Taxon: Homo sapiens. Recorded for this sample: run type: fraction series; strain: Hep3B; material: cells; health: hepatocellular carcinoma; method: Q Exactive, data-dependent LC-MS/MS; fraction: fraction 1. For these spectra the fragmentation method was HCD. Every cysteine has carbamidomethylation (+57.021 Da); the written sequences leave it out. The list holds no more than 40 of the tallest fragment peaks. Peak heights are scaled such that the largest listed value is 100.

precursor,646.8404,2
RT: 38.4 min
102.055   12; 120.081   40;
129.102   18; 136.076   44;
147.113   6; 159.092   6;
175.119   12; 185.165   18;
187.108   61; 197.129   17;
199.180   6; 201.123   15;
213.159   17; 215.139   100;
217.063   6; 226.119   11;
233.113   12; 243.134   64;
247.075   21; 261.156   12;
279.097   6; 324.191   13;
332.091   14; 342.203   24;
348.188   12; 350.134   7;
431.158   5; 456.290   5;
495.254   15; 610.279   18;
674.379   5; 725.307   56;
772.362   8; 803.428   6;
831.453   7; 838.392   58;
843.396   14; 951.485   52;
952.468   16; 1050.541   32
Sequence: EIVLIDDFSNK (confidence 99%)
PTMs: none
Chemical formula: C58H93N13O20
Precursor error: +0.2 ppm
Share of listed intensity explained: 66%
Protein match: N-acetylgalactosaminyltransferase 7 (GALNT7, Q86SF2)
Residues: 241-251
Species: Homo sapiens
Residues the ladder does not order: E1-I2
Identified fragments: y(1) (147.113); y(2) (261.156); y(3) (348.188); y(4) (495.254); y(5) (610.279); y(6) (725.307); y(7) (838.392); y(8) (951.485); y(9) (1050.541); b(2) (243.134); b(3) (342.203); y(1)-H2O (129.102); b(3)-H2O (324.191); a(1) (102.055); a(2) (215.139); int(IV-CO) (185.165); int(IV) (213.159); int(DFS) (350.134); imm(F) (120.081)